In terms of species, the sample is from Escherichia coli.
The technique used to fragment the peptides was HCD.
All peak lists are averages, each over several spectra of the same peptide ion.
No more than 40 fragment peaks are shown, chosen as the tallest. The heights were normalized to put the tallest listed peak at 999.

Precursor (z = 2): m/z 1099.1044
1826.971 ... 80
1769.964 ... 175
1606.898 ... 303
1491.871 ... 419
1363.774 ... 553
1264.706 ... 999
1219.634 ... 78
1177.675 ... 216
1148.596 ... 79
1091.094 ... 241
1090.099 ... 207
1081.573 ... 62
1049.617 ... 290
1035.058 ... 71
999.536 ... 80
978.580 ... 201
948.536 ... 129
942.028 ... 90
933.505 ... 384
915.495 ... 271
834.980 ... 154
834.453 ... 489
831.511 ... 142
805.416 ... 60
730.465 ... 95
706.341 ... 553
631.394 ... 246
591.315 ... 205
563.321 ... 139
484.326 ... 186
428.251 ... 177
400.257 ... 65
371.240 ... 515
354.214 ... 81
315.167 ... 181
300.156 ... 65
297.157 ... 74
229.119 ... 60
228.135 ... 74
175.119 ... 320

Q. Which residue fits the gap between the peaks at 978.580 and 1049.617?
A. Delta = 71.037; match: alanine (A) (residue mass 71.037).

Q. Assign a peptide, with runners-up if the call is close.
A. {"KADLYDKVSQAFTVFLPVR": "confident"}

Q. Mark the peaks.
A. 175.12 y(1); 229.12 internal DL; 297.16 b(3)-H2O; 300.16 internal ADL; 315.17 b(3); 354.21 y(3)-NH3; 371.24 y(3); 400.26 a(4); 428.25 b(4); 484.33 y(4); 563.32 a(5); 591.32 b(5); 631.39 y(5); 706.34 b(6); 730.47 y(6); 831.51 y(7); 915.50 b(8)-H2O; 933.51 b(8); 942.03 y(16)^2; 978.58 y(8); 999.54 y(17)^2; 1035.06 y(18)^2; 1049.62 y(9); 1090.10 precursor-H2O^2; 1148.60 b(10); 1177.68 y(10); 1219.63 b(11); 1264.71 y(11); 1363.77 y(12); 1491.87 y(13); 1606.90 y(14); 1769.96 y(15); 1826.97 b(16)